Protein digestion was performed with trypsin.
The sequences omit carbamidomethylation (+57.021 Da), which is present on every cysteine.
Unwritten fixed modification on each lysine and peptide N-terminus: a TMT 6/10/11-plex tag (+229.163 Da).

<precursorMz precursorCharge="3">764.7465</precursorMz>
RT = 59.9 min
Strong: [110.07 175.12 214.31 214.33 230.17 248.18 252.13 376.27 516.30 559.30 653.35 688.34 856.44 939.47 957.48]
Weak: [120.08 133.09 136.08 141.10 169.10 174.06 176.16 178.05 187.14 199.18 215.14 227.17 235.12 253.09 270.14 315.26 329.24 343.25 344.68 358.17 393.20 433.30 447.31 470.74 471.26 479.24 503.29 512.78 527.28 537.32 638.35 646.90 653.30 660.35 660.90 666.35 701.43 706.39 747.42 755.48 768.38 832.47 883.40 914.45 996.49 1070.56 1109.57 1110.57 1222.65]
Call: SNQEPATILLIDDHPMLR (confidence 0.99)
Modifications: only the fixed ones
Molecular formula: C97[13C]4H167N26[15N]O31S
Calculated mass: 2291.2147 Da
Intensity explained: 64%
Observed mass: 2291.218 Da
Residues the ladder does not order: S1-Q3, P5-A6, P15-L17
Fragment ions: immonium H at 110.07, int(PA-CO) at 141.10, int(PA) at 169.10, y1 at 175.12, int(TI-CO) at 187.14, int(IL-CO) at 199.18, int(TI) at 215.14, int(IL) at 227.17, whole tag at 230.17, int(HP) at 235.12, int(PAT-H2O) at 252.13, int(DH) at 253.09, int(PAT) at 270.14, int(HPML) at 479.24, y4 at 516.30, b3 at 559.30, y5 at 653.35, a4 at 660.35, b4 at 688.34, y6 at 768.38, b6 at 856.44, y7 at 883.40, b7-H2O at 939.47, b7 at 957.48, y8 at 996.49, b8 at 1070.56, y9 at 1109.57, y9 iso1 at 1110.57, y10 at 1222.65